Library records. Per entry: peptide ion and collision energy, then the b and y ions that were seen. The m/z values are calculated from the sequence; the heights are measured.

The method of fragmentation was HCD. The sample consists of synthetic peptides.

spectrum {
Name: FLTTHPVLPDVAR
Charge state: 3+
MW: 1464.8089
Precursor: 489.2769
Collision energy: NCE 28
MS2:
(175.12, 3) y1
(261.16, 22) b2
(279.16, 3) y5^2+
(345.22, 9) y3
(455.26, 1) b8^2+
(460.25, 1) y4
(557.30, 19) y5
(603.34, 100) y11^2+
(659.88, 22) y12^2+
(909.52, 1) b8
}

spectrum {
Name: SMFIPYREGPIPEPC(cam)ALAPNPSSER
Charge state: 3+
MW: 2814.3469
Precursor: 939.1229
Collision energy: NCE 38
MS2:
(175.12, 33) y1
(219.08, 57) b2
(304.16, 5) y2
(345.16, 9) y6^2+
(366.15, 38) b3
(391.19, 6) y3
(575.28, 30) y5
(576.29, 11) b5
(689.32, 9) y6
(786.37, 100) y7
(857.41, 44) y8
(895.45, 6) b7
(970.50, 30) y9
(1024.49, 5) b8
(1041.53, 30) y10
(1081.51, 9) b9
(1120.54, 4) y20^2+
(1169.07, 22) y21^2+
(1169.57, 30) b21^2+
(1178.57, 5) b10
(1201.56, 12) y11
(1291.65, 13) b11
(1298.62, 37) y12
(1517.75, 10) b13
(1524.71, 11) y14
}

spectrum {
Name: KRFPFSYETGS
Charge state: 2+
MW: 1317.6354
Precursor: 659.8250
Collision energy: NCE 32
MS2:
(106.05, 18) y1
(163.07, 38) y2
(264.12, 39) y3
(285.20, 18) b2
(382.22, 6) b6^2+
(393.16, 6) y4
(432.27, 17) b3
(463.75, 24) b7^2+
(528.27, 57) b8^2+
(578.79, 37) b9^2+
(607.30, 24) b10^2+
(676.39, 38) b5
(763.42, 29) b6
(926.49, 49) b7
(1055.53, 100) b8
(1156.58, 7) b9
(1190.55, 4) y10
}

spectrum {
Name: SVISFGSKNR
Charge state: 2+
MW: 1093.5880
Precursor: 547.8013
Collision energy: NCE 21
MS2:
(175.12, 2) y1
(187.11, 25) b2
(289.16, 6) y2
(300.19, 18) b3
(354.69, 4) y6^2+
(387.22, 8) b4
(398.21, 32) y7^2+
(417.26, 2) y3
(454.75, 100) y8^2+
(504.29, 11) y9^2+
(504.29, 11) y4
(534.29, 4) b5
(561.31, 38) y5
(591.31, 1) b6
(708.38, 24) y6
(795.41, 62) y7
(806.44, 2) b8
(908.49, 32) y8
}

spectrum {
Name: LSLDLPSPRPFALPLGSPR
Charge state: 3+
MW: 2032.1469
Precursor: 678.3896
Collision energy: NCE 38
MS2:
(175.12, 4) y1
(201.12, 26) b2
(272.17, 4) y2
(313.68, 3) y6^2+
(314.21, 2) b3
(416.23, 5) y4
(429.23, 12) b4
(529.31, 4) y5
(626.36, 15) y6
(654.38, 8) y12^2+
(697.90, 4) y13^2+
(739.45, 2) y7
(746.43, 100) y14^2+
(802.97, 41) y15^2+
(810.48, 2) y8
(860.48, 20) y16^2+
(917.02, 12) y17^2+
(960.54, 17) y18^2+
(979.56, 2) b9
(1054.60, 13) y10
(1294.72, 1) b12
}

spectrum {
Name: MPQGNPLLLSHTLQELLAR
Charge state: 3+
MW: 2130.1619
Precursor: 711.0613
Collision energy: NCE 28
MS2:
(175.12, 15) y1
(229.10, 22) b2
(357.16, 19) b3
(414.18, 13) b4
(528.22, 24) b5
(540.81, 40) y9^2+
(601.37, 18) y5
(640.87, 15) y11^2+
(645.34, 23) b12^2+
(697.41, 22) y12^2+
(729.43, 31) y6
(738.36, 15) b7
(802.48, 62) y14^2+
(842.51, 36) y7
(851.44, 16) b8
(888.01, 97) y16^2+
(943.56, 92) y8
(952.04, 88) y17^2+
(1000.57, 100) y18^2+
(1080.62, 17) y9
}

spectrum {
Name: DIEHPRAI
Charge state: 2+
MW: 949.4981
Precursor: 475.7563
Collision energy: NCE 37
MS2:
(132.10, 2) y1
(203.14, 1) y2
(229.12, 11) b2
(297.18, 14) y5^2+
(358.16, 1) b3
(359.24, 7) y3
(361.70, 2) y6^2+
(374.69, 1) b6^2+
(418.24, 1) y7^2+
(456.29, 100) y4
(495.22, 2) b4
(593.35, 39) y5
(722.39, 40) y6
(835.48, 1) y7
}

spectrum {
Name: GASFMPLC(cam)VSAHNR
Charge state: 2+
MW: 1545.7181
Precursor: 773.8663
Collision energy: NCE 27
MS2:
(129.07, 3) b2
(289.16, 4) y2
(363.17, 9) b4
(494.21, 8) b5
(497.26, 5) y4
(527.27, 35) y9^2+
(584.29, 12) y5
(592.79, 12) y10^2+
(683.36, 6) y6
(709.84, 6) y12^2+
(843.39, 12) y7
(956.47, 4) y8
(1053.53, 100) y9
(1184.57, 11) y10
}

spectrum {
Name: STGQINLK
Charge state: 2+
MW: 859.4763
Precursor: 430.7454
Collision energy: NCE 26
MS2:
(147.11, 6) y1
(189.09, 32) b2
(260.20, 5) y2
(308.19, 1) y5^2+
(336.71, 1) y6^2+
(374.17, 2) b4
(374.24, 10) y3
(387.23, 9) y7^2+
(487.25, 1) b5
(487.32, 16) y4
(601.29, 1) b6
(615.38, 9) y5
(672.40, 100) y6
(714.38, 1) b7
(773.45, 5) y7
}

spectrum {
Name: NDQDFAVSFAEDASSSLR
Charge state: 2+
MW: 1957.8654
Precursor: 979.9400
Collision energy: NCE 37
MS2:
(175.12, 53) y1
(230.08, 24) b2
(288.20, 9) y2
(358.14, 14) b3
(375.24, 10) y3
(462.27, 8) y4
(473.16, 10) b4
(549.30, 11) y5
(620.23, 9) b5
(620.34, 74) y6
(735.36, 15) y7
(864.41, 22) y8
(865.41, 8) y16^2+
(935.44, 30) y9
(1082.51, 24) y10
(1169.54, 100) y11
(1268.61, 45) y12
(1339.65, 43) y13
(1486.72, 13) y14
}

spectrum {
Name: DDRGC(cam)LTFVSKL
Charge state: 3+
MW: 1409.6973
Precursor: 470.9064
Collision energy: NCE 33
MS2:
(132.10, 40) y1
(223.65, 2) y4^2+
(231.06, 2) b2
(260.20, 59) y2
(297.19, 15) y5^2+
(302.61, 13) b5^2+
(347.23, 94) y3
(359.15, 3) b6^2+
(387.16, 13) b3
(409.68, 43) b7^2+
(444.18, 10) b4
(446.30, 71) y4
(593.37, 67) y5
(604.21, 100) b5
(640.31, 5) b11^2+
(694.41, 19) y6
(717.30, 37) b6
(818.35, 18) b7
(965.41, 5) b8
}

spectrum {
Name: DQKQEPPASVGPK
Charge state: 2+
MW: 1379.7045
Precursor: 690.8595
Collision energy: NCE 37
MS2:
(147.11, 2) y1
(244.09, 17) b2
(244.17, 9) y2
(301.19, 22) y3
(372.19, 5) b3
(400.26, 8) y4
(487.29, 8) y5
(500.25, 11) b4
(558.32, 2) y6
(569.32, 4) y11^2+
(629.29, 6) b5
(655.38, 17) y7
(752.43, 100) y8
(881.47, 18) y9
(1009.53, 11) y10
(1137.63, 4) y11
}

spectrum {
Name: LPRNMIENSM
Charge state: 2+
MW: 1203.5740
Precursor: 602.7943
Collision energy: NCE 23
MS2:
(150.06, 34) y1
(211.14, 15) b2
(237.09, 76) y2
(351.13, 34) y3
(427.73, 10) b7^2+
(480.18, 22) y4
(484.75, 56) b8^2+
(528.27, 98) b9^2+
(546.25, 38) y9^2+
(612.33, 23) b5
(725.41, 88) b6
(854.46, 100) b7
(968.50, 98) b8
(994.44, 14) y8
(1055.53, 42) b9
(1091.50, 10) y9
}